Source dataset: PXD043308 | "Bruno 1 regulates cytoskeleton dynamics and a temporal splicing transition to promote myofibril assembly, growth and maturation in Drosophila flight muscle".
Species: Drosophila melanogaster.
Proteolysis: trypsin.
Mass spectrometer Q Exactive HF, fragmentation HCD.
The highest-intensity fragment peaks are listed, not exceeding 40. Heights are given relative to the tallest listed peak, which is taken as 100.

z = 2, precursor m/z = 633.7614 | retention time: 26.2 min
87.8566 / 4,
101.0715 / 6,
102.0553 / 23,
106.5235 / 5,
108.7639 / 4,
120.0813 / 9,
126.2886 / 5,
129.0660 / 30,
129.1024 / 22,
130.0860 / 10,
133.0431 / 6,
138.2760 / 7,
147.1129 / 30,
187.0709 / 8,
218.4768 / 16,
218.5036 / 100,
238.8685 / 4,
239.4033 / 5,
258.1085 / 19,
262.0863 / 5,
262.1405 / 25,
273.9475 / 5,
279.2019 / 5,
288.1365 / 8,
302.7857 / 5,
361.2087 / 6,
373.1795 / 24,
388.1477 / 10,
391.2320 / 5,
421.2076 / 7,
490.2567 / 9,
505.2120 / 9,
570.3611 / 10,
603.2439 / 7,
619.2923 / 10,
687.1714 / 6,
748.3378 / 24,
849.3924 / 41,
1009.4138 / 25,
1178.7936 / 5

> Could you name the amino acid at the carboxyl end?
K, lysine.

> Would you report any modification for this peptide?
Yes, the peptide is modified: carbamidomethylation on C4.

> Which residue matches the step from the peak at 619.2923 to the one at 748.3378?
The residue matching the gap of 129.0455 is glutamate (E), residue mass 129.0426.

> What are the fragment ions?
101.0715 -> a2, 102.0553 -> imm(E), 129.0660 -> b2, 129.1024 -> y1-H2O, 130.0860 -> y1-NH3, 133.0431 -> imm(C(cam)), 147.1129 -> y1, 187.0709 -> internal GE, 258.1085 -> b3, 262.0863 -> internal C(+57.02)T, 262.1405 -> y2, 361.2087 -> y3, 490.2567 -> y4, 505.2120 -> y8^2, 619.2923 -> y5, 748.3378 -> y6, 849.3924 -> y7, 1009.4138 -> y8

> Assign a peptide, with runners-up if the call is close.
#1 AGEC(+57.02)TEEEVDK (0.99)